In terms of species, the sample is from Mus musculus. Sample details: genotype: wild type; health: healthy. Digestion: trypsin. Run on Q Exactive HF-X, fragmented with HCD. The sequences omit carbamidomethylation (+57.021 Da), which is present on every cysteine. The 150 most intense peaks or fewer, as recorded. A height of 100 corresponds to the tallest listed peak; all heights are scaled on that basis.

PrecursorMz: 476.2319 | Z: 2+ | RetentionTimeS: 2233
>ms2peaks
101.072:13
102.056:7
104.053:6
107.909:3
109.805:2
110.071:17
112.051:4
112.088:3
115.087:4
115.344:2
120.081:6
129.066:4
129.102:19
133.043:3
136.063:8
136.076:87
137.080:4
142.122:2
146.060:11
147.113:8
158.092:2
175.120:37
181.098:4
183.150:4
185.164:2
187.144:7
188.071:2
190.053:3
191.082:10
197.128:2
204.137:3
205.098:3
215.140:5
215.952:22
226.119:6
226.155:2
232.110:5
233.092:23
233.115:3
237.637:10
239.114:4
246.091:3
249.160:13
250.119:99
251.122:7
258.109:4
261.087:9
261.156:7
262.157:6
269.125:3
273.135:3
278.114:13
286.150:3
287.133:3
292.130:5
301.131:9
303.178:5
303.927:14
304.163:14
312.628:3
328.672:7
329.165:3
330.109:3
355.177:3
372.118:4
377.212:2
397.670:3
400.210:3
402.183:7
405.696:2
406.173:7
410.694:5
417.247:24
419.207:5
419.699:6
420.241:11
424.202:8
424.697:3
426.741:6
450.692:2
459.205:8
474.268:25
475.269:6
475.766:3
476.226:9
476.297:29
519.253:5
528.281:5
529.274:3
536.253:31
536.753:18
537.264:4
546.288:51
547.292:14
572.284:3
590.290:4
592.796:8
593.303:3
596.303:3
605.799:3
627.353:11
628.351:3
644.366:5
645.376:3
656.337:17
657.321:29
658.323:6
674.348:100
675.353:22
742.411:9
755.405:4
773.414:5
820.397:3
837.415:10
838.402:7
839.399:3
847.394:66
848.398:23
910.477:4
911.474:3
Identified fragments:
175.120 → y_1 +R
304.163 → y_2 +E
417.247 → y_3 +L
546.288 → y_4 +E
674.348 → y_5 +Q
837.415 → y_6 +Y
419.207 → y_6^2
278.114 → b_2 +NY
406.173 → b_3 +Q
158.092 → y_1-NH3
286.150 → y_2-H2O
287.133 → y_2-NH3
528.281 → y_4-H2O
656.337 → y_5-H2O
657.321 → y_5-NH3
328.672 → y_5-H2O^2
329.165 → y_5-NH3^2
410.694 → y_6-NH3^2
261.087 → b_2-NH3
250.119 → a_2
258.109 → int. QE
292.130 → int. YQ
101.072 → imm. Q
102.056 → imm. E
112.088 → imm. R-NH3
136.076 → imm. Y
137.080 → imm. Y 13C
251.122 → a_2 13C
547.292 → y_4 13C
658.323 → y_5-NH3 13C
675.353 → y_5 13C
Best hit: NYQELER [0.99]
Mods: none
Chemical formula: C40H62N12O15
Theoretical neutral mass: 950.4458 Da
Error: +3.7 ppm
Cleavages seen: 6 of 6
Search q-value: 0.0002
Protein: Selenoprotein M (Selenom, Q8VHC3)
Position in protein: 88-94